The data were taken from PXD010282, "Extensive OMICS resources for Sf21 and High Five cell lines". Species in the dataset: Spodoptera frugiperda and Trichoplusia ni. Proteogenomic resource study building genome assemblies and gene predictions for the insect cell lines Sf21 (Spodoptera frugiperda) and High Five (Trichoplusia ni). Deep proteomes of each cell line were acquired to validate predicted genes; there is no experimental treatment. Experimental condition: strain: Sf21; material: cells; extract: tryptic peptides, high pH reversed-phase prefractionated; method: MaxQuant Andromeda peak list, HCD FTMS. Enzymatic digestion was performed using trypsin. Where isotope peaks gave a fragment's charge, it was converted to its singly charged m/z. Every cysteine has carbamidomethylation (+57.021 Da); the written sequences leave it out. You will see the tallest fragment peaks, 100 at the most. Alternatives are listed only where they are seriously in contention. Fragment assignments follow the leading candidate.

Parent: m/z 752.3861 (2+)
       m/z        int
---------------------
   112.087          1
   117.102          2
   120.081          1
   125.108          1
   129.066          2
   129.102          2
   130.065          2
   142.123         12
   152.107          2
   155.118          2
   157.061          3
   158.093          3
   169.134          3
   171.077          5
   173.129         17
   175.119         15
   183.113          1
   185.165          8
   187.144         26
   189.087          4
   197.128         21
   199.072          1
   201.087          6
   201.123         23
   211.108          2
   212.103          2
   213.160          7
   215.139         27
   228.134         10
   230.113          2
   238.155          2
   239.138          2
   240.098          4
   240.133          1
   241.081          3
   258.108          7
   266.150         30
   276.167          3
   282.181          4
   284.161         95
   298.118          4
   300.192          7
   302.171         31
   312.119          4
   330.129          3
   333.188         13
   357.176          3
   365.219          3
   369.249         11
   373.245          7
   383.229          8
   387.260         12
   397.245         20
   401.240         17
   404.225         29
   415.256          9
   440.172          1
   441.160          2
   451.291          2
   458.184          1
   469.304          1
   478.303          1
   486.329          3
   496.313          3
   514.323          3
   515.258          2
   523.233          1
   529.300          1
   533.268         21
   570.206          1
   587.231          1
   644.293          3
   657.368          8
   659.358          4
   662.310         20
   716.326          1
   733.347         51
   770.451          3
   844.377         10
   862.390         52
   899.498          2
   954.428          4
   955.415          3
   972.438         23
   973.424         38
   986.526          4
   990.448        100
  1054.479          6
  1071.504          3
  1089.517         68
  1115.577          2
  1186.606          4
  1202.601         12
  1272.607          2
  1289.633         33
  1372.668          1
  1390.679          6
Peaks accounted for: {"175.119": "y1 +R", "276.167": "y2 +T", "333.188": "y3 +G", "404.225": "y4 +A", "533.268": "y5 +E", "662.310": "y6 +E", "733.347": "y7 +A", "862.390": "y8 +E", "990.448": "y9 +Q", "1089.517": "y10 +V", "1202.601": "y11 +L", "1289.633": "y12 +S", "1390.679": "y13 +T", "215.139": "b2 +IT", "302.171": "b3 +S", "415.256": "b4 +L", "514.323": "b5 +V", "158.093": "y1-NH3", "515.258": "y5-H2O", "716.326": "y7-NH3", "844.377": "y8-H2O", "972.438": "y9-H2O", "973.424": "y9-NH3", "1071.504": "y10-H2O", "1272.607": "y12-NH3", "1372.668": "y13-H2O", "197.128": "b2-H2O", "284.161": "b3-H2O", "397.245": "b4-H2O", "496.313": "b5-H2O", "187.144": "a2", "387.260": "a4", "486.329": "a5", "129.066": "internal-AG", "171.077": "internal-TS-H2O", "173.129": "internal-SL-CO", "183.113": "internal-SL-H2O", "185.165": "internal-LV-CO", "189.087": "internal-TS", "201.087": "internal-EA", "201.123": "internal-SL", "212.103": "internal-AGT-H2O", "213.160": "internal-LV", "228.134": "internal-VQ", "230.113": "internal-AGT", "240.098": "internal-QE-H2O", "258.108": "internal-QE", "282.181": "internal-SLV-H2O", "300.192": "internal-SLV", "312.119": "internal-EAE-H2O", "330.129": "internal-EAE", "357.176": "internal-VQE", "401.240": "internal-TSLV", "458.184": "internal-QEAE", "112.087": "immonium R-NH3"}
Proposed peptide: ITSLVQEAEEAGTR 0.99
Modifications: none
Formula: C62H106N18O25
Matched intensity: 85%
Cleavages seen: 13 of 13
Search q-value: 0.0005
Precursor neutral mass: 1502.758 Da